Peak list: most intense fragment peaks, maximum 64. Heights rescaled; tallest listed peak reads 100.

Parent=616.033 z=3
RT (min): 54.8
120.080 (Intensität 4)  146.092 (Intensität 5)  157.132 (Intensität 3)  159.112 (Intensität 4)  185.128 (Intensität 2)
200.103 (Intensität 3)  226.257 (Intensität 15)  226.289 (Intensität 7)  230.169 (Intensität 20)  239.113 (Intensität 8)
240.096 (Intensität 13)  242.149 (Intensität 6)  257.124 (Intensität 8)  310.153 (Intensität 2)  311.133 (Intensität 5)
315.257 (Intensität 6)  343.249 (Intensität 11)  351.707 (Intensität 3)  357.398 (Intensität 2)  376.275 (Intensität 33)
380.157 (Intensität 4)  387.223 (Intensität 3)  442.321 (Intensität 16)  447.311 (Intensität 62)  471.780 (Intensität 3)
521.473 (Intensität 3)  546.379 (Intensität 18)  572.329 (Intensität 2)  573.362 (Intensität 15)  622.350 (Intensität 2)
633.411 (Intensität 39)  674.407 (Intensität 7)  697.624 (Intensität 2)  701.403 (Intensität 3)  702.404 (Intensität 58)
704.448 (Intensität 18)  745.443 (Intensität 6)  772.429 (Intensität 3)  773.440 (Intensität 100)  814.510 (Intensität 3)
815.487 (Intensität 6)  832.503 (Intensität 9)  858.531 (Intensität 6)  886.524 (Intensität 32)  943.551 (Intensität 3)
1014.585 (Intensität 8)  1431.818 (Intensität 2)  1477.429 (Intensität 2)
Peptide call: [TMT6plex]-IVMEAIQQASVAK[TMT6plex]
Est. probability: 99%
Other possibilities: nothing close
Molecular formula: C76[13C]8H146N18[15N]2O23S
Intensity explained: 83%
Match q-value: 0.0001
Source protein: Polyribonucleotide nucleotidyltransferase 1, mitochondrial (PNPT1, Q8TCS8)
Organism: Homo sapiens
Stretches of unproven order: none
Peak annotations: internal AI-CO = 157.132, internal AI = 185.128, internal QA = 200.103, whole tag = 230.169, internal IQ = 242.149, internal QQ = 257.124, a1 = 315.257, b1 = 343.249, y1 = 376.275, b2 = 442.321, y2 = 447.311, y7-H2O 2+ = 471.780, y3 = 546.379, b3 = 573.362, y4 = 633.411, a4 = 674.407, b4 = 702.404, y5 = 704.448, a5 = 745.443, b5 = 773.440, y6-NH3 = 815.487, y6 = 832.503, a6 = 858.531, b6 = 886.524, b7 = 1014.585

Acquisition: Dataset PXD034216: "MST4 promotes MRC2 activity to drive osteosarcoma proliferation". Material from Homo sapiens was analysed. Conditions of this sample: strain: SaOS-2; material: osteosarcoma cells; tmt mix: MST4 overexpression and empty vector control, three replicates each. Enzyme used for proteolysis: trypsin. Acquired on Orbitrap Fusion with HCD.